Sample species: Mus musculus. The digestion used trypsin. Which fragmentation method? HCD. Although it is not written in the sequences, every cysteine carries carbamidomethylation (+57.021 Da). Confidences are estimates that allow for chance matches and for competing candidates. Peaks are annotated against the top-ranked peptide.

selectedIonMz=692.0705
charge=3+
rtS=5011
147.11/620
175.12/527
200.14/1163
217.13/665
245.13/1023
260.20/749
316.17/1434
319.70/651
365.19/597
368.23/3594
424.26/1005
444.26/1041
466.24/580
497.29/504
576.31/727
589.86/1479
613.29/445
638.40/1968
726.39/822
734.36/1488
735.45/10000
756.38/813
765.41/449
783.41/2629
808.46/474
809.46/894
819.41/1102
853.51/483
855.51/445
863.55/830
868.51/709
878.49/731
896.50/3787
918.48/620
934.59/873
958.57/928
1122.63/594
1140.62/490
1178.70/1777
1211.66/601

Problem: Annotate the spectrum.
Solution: {"175.12": "y1", "638.40": "y6", "319.70": "y6^2+", "735.45": "y7", "368.23": "y7^2+", "863.55": "y8", "934.59": "y9", "1178.70": "y11", "589.86": "y11^2+", "855.51": "y16^2+", "365.19": "b4", "466.24": "b5", "726.39": "b7", "783.41": "b8", "896.50": "b9", "497.29": "b10^2+", "1140.62": "b11", "1211.66": "b12", "765.41": "b8-18", "878.49": "b9-18", "808.46": "b16-17^2+", "200.14": "a3", "217.13": "internal PF-28", "245.13": "internal PF", "316.17": "internal PFA", "444.26": "internal PFAK"}

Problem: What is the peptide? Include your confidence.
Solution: AGVHTFLGIPFAKPPVGPLR (very high)